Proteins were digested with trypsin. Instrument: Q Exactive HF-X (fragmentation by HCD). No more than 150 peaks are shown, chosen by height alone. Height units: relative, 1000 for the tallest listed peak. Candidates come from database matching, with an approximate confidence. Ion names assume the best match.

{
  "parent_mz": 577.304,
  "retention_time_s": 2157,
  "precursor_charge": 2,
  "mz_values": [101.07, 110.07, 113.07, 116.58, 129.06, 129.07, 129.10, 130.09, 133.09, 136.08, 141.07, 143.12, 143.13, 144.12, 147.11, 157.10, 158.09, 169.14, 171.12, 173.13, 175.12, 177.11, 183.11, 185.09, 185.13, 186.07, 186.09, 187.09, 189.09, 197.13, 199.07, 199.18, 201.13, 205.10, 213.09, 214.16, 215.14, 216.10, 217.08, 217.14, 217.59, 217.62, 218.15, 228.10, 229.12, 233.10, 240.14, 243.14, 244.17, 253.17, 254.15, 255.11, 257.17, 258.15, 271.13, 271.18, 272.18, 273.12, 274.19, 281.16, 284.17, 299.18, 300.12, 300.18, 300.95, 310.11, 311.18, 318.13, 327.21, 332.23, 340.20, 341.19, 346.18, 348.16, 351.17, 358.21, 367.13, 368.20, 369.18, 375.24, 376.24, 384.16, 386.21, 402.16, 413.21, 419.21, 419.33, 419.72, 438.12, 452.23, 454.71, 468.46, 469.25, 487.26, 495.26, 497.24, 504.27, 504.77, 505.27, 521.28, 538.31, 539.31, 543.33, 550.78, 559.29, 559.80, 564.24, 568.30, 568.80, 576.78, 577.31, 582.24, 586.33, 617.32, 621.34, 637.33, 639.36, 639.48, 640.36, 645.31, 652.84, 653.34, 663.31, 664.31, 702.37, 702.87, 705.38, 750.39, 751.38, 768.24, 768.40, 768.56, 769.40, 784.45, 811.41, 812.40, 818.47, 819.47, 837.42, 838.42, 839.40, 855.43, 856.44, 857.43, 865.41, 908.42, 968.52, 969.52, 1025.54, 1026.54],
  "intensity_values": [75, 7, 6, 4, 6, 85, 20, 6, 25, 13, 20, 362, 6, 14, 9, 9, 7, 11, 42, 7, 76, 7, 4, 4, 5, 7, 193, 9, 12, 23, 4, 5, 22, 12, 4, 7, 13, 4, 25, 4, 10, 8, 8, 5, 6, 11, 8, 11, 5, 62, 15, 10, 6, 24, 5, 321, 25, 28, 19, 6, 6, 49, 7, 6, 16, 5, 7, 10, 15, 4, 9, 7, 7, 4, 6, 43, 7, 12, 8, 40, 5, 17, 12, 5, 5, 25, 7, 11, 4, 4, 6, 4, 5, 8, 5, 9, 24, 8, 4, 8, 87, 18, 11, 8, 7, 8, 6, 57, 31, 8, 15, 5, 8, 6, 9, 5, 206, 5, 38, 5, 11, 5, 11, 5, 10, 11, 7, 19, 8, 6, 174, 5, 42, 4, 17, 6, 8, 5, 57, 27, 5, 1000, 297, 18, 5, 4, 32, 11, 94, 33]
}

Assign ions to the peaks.
a_2 (101.07) | b_2 (129.07) | immonium Y (136.08) | int(GI-CO) (143.12) | int(GI-CO) M+1 (144.12) | a_3 (158.09) | int(GI) (171.12) | int(IS-CO) (173.13) | y_1 (175.12) | int(IS-H2O) (183.11) | b_3 (186.09) | b_3 M+1 (187.09) | int(SE-CO) (189.09) | int(SE-H2O) (199.07) | int(IS) (201.13) | int(SE) (217.08) | int(GIS-H2O) (240.14) | y_2-NH3 (257.17) | int(GIS) (258.15) | a_4 (271.18) | a_4 M+1 (272.18) | y_2 (274.19) | b_4-H2O (281.16) | b_4 (299.18) | int(SET-H2O) (300.12) | y_5-H2O(2+) (311.18) | int(SET) (318.13) | y_3-NH3 (358.21) | b_5-H2O (368.20) | y_3 (375.24) | y_3 M+1 (376.24) | b_5 (386.21) | y_7-H2O(2+) (419.21) | y_7-H2O(2+) M+1 (419.72) | b_6-H2O (497.24) | y_9-H2O(2+) (504.27) | y_9-H2O(2+) M+1 (504.77) | y_4-NH3 (521.28) | y_4 (538.31) | y_4 M+1 (539.31) | precursor-H2O(2+) (568.30) | precursor-H2O(2+) M+1 (568.80) | precursor(2+) (577.31) | y_5-H2O (621.34) | y_5 (639.36) | y_5 M+1 (640.36) | y_6-H2O (750.39) | y_6 (768.40) | y_6 M+1 (769.40) | y_7-H2O (837.42) | y_7-H2O M+1 (838.42) | y_7 (855.43) | y_7 M+1 (856.44) | y_7 M+2 (857.43) | y_8 (968.52) | y_8 M+1 (969.52) | y_9 (1025.54) | y_9 M+1 (1026.54)

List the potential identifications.
* GAGISETYTVR 0.99

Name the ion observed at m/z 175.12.
The m/z 175.12 peak is y_1, meaning the last residue (R), charge 1+.

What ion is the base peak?
m/z 855.43 = y_7; the last 7 residues (SETYTVR), charge 1+.